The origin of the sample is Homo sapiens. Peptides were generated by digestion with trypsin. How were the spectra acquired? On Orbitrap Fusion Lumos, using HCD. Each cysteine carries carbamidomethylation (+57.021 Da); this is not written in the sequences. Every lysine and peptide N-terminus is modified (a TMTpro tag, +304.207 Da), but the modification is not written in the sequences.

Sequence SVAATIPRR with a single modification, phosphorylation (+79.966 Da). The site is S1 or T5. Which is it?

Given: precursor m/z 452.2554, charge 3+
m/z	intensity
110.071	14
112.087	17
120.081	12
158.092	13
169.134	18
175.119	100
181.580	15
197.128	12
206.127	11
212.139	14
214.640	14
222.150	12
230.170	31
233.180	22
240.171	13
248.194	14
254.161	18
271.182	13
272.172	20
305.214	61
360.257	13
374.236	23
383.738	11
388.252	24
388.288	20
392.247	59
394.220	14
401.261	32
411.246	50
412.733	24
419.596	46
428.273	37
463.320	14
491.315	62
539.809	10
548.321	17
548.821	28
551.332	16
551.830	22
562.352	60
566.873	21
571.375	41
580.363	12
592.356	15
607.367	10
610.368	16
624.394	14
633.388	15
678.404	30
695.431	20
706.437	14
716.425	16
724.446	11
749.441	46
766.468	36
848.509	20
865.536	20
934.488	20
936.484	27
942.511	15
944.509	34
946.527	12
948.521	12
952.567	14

A modification at T5 accounts for b1 at 392.247, b2 at 491.315 and b3 at 562.352, whereas one at S1 does not. SVAAT[Phospho]IPRR, with T5 as the site.

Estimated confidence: almost certain
Fragment assignments:
mz,ion
175.119,y1
428.273,y3
214.640,y3 2+
271.182,y4 2+
392.247,b1
491.315,b2
562.352,b3
633.388,b4
158.092,y1-NH3
411.246,y3-NH3
206.127,y3-NH3 2+
624.394,y5-H3PO4
695.431,y6-H3PO4
766.468,y7-H3PO4
383.738,y7-H3PO4 2+
865.536,y8-H3PO4
716.425,b5-H3PO4
463.320,a2
419.596,p-H3PO4 3+
254.161,internal-PR
112.087,imm R-NH3
305.214,tag ion